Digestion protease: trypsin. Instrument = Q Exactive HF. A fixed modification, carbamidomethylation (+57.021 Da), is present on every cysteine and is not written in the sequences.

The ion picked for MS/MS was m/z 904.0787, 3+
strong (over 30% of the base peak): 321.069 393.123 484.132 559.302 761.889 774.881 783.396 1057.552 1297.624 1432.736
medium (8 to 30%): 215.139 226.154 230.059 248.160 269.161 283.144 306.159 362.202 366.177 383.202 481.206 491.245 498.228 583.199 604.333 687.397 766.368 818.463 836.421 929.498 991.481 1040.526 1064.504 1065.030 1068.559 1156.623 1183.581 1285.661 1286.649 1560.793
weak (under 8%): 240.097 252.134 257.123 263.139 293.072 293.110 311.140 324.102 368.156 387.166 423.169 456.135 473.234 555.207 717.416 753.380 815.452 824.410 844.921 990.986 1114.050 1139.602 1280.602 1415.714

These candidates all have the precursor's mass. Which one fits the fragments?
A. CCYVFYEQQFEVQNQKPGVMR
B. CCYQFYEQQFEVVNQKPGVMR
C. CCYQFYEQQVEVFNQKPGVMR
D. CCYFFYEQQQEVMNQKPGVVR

Option A, CCYVFYEQQFEVQNQKPGVMR.

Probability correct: 0.99
Labelled peaks: int KP (226.154); int QQ (257.123); int YV (263.139); int FY-CO (283.144); a(2) (293.072); int YE (293.110); y(2) (306.159); int FY (311.140); b(2) (321.069); int CY (324.102); int CYV (423.169); a(3) (456.135); b(3) (484.132); a(4) (555.207); y(5) (559.302); b(4) (583.199); y(6) (687.397); y(7) (815.452); y(14)-NH3 2+ (836.421); y(14) 2+ (844.921); y(8) (929.498); y(16) 2+ (990.986); y(16) 2+ 13C (991.481); y(9)-NH3 (1040.526); y(9) (1057.552); y(17) 2+ (1064.504); y(18) 2+ (1114.050); y(10)-NH3 (1139.602); y(10) (1156.623); y(11) (1285.661); y(12)-NH3 (1415.714); y(12) (1432.736); y(13) (1560.793)